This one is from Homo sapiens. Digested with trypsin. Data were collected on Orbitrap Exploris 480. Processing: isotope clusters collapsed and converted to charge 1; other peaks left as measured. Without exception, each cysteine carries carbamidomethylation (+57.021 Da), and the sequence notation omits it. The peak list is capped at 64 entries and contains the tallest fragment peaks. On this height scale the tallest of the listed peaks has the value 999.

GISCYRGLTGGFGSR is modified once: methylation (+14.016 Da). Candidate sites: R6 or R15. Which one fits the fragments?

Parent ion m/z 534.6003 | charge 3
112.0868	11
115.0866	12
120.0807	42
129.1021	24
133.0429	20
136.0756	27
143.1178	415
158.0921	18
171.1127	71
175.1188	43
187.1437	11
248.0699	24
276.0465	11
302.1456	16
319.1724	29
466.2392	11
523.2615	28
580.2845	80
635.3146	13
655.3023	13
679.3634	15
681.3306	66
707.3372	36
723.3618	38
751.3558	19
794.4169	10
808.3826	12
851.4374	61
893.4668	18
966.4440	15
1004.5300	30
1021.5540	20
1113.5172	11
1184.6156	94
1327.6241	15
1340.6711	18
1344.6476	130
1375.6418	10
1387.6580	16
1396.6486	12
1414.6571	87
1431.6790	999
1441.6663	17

The signal assigned to y6 at 580.2845, y7 at 681.3306 and y9 at 851.4374 is compatible with R6 and not with R15. It is on R6, making the peptide GISCYR[Methyl]GLTGGFGSR.

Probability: 0.90
Peak identities:
immonium R-NH3	112.0868
immonium F	120.0807
immonium C(cam)	133.0429
immonium Y	136.0756
a2	143.1178
y1-NH3	158.0921
b2	171.1127
y1	175.1188
int. SC	248.0699
y3-NH3	302.1456
y3	319.1724
y4	466.2392
y5	523.2615
y6	580.2845
y7	681.3306
y13-H2O++	707.3372
a6	723.3618
b6	751.3558
y8	794.4169
b7	808.3826
y9	851.4374
y10-NH3	1004.5300
y10	1021.5540
y11	1184.6156
y12-NH3	1327.6241
y12	1344.6476
y13-NH3	1414.6571
y13	1431.6790